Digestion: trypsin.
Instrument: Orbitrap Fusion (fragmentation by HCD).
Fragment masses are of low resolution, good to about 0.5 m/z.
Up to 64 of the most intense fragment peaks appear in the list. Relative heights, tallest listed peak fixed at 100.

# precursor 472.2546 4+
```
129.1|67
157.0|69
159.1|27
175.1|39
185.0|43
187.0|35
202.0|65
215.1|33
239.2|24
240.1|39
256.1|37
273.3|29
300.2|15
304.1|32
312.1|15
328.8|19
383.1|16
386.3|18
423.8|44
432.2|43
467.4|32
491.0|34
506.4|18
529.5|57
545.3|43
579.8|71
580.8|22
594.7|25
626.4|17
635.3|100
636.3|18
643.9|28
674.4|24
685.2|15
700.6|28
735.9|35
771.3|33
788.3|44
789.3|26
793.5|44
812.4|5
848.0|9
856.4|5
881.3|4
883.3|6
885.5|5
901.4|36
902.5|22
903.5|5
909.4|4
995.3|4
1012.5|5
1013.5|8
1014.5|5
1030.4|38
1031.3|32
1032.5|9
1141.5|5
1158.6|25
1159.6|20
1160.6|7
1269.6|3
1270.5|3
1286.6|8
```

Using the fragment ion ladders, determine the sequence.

Given a precursor m/z of 472.2546 and a charge of 4+, the neutral mass equals 1884.989 Da.

y series (read from the C-terminus; start 19.018, water plus a proton):
y1 175.1: +156.1 = R
y2 304.1: +129.0 = E
y3 432.2: +128.1 = K/Q
y4 545.3: +113.1 = L/I
y5 674.4: +129.1 = E
y6 788.3: +113.9 = N
y7 901.4: +113.1 = L/I
y8 1030.4: +129.0 = E
y9 1158.6: +128.2 = K/Q
y10 1286.6: +128.0 = K/Q
What remains between the final y ion and the whole peptide (MH+)? 599.4 = residues not identified by this step

From these steps alone: {599.4}(K/Q)(K/Q)ELNEL(K/Q)ER. Leu and Ile weigh the same, so both are written L.

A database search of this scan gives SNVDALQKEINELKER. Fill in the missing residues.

The gap of 599.4 is SNVDAL, calculated 599.291.
Total: 1884.991 Da calculated, 1884.989 Da from the precursor.

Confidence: high
Peak assignments:
ion	m/z
y1	175.1
y2	304.1
y3	432.2
y4	545.3
y4++	273.3
y5	674.4
y6	788.3
y7	901.4
y8	1030.4
y9	1158.6
y9++	579.8
y10	1286.6
y10++	643.9
y11++	700.6
y12++	735.9
y12+++	491.0
y13++	793.5
y13+++	529.5
b2	202.0
y1-H2O	157.0
y6-NH3	771.3
y8-H2O	1012.5
y8-NH3	1013.5
y9-NH3	1141.5
y10-NH3	1269.6
b2-NH3	185.0
y6 isotope	789.3
y7 isotope	902.5
y8-NH3 isotope	1014.5
y8 isotope	1031.3
y9 isotope	1159.6
y10-NH3 isotope	1270.5